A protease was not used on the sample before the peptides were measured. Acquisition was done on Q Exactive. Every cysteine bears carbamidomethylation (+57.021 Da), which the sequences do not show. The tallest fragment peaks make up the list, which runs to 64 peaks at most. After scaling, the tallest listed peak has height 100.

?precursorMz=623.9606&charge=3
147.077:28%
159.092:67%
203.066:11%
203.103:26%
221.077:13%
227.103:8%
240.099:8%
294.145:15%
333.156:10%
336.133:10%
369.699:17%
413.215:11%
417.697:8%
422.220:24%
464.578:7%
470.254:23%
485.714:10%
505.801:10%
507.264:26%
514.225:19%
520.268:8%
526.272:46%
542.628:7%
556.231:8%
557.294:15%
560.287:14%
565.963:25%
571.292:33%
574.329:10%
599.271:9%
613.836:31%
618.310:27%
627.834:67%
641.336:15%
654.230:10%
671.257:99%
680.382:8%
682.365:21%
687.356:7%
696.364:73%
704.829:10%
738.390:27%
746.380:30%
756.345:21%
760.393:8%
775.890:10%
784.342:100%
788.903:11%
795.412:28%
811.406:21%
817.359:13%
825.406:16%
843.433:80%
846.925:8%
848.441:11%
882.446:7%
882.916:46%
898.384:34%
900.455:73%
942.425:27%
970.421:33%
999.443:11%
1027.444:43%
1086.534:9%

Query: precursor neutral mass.
First m/z − 1.00728, then × 3: 1868.860 Da.

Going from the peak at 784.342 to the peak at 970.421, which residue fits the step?
Gap: 186.079 | Match: tryptophan (W) | Residue mass: 186.079

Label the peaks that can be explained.
y2 = 221.08, y8 = 746.38, y9 = 843.43, y9++ = 422.22, y10 = 900.46, y11 = 1086.53, b2 = 240.10, b4 = 556.23, b5 = 671.26, b5++ = 336.13, b6 = 784.34, b7 = 970.42, b7++ = 485.71, b8 = 1027.44, b8++ = 514.23, b12++ = 704.83, b15++ = 825.41, b16++ = 882.92, y2-H2O = 203.07, y9-H2O++ = 413.22, y10-H2O = 882.45, b5-NH3 = 654.23, a6 = 756.35, a7 = 942.43, a8 = 999.44, Imm-W = 159.09

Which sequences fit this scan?
[Gln->pyro-Glu]-QQCRDLWGPGARVAADS
P(correct): 99%

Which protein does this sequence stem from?
Disintegrin and metalloproteinase domain-containing protein 8 (Adam8, Q05910, Mus musculus), residues 508 to 524.

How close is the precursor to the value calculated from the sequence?
Theoretical m/z = 623.9602, thus error = +0.6 ppm.